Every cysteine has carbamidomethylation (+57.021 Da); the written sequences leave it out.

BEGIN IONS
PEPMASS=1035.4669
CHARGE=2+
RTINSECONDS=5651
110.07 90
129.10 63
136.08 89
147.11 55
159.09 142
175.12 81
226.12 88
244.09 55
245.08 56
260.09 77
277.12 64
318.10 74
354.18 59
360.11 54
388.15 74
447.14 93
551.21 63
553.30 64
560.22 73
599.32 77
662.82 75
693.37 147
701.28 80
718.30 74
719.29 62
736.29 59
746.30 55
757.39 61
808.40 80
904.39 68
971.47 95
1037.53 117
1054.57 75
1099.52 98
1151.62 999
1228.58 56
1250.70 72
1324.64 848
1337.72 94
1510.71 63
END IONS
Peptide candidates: {"LSDDEWPQQYDYQNIR": 0.90}
Calculated monoisotopic mass: 2068.9126 Da
Error: +3.2 ppm
Intensity explained: 46%
Protein: Cytochrome c oxidase subunit (COX13, Q5ALV9)
Location: 93-108
Annotation: 1324.64 y10; 693.37 y5; 159.09 W immonium; 1099.52 y8; 971.47 y7; 447.14 SDDE internal; 136.08 Y immonium; 175.12 y1; 808.40 y6; 662.82 y10^2; 718.30 a6; 318.10 SDD internal; 560.22 b5; 1510.71 y11; 354.18 PQQ internal; 746.30 b6; 360.11 DDE internal

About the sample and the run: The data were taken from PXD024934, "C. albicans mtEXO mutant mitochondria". The sample comes from Candida albicans. Sample conditions: material: isolated mitochondria; extract: FASP trypsin digest. Proteins were digested with trypsin. The instrument in this experiment was LTQ Orbitrap Elite; ions were fragmented by HCD.